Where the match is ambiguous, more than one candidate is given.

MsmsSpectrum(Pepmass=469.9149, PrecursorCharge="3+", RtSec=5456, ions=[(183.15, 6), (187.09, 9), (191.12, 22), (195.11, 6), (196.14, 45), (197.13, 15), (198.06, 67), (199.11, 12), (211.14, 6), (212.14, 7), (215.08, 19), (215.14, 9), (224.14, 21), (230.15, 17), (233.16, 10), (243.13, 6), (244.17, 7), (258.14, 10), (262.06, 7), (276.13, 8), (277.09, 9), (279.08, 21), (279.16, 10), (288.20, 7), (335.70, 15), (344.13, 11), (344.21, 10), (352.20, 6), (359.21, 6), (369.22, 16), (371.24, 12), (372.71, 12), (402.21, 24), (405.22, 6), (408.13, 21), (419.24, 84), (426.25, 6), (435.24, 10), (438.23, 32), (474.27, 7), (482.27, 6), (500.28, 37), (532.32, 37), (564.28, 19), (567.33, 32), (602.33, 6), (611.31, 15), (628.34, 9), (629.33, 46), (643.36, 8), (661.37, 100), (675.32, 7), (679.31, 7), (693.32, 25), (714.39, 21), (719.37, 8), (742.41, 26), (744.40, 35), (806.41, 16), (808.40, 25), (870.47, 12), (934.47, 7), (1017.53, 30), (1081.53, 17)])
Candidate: PTKFQLEEM[+15.9949]LR
Probability correct: 0.90
Could also be: none
Formula: C62H102N16O19S
Monoisotopic mass: 1406.7228 Da
Intensity explained: 25%
Protein: Small ribosomal subunit protein uS2 (rpsB, Q8KBK6)
Order taken from the database: P1-T2, L10-R11
Fragment assignments: 288.20 is y2; 435.24 is y3; 564.28 is y4; 693.32 is y5; 806.41 is y6; 934.47 is y7; 1081.53 is y8; 199.11 is b2; 474.27 is b4; 602.33 is b5; 371.24 is y3-CH4SO; 500.28 is y4-CH4SO; 629.33 is y5-CH4SO; 675.32 is y5-H2O; 742.41 is y6-CH4SO; 870.47 is y7-CH4SO; 1017.53 is y8-CH4SO
Likely also present: MM[+15.9949]EIPFR (2+), giving 279.08 is b2; 408.13 is b3; 419.24 is y3; 532.32 is y4; 661.37 is y5; 808.40 is y6

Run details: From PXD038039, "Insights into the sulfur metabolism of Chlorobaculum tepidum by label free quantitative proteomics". The biological material was derived from Chlorobaculum tepidum TLS. Recorded for this sample: material: whole cell lysate; time: 40 hours post incubation. The sample was digested using trypsin. The experiment used HCD for fragmentation.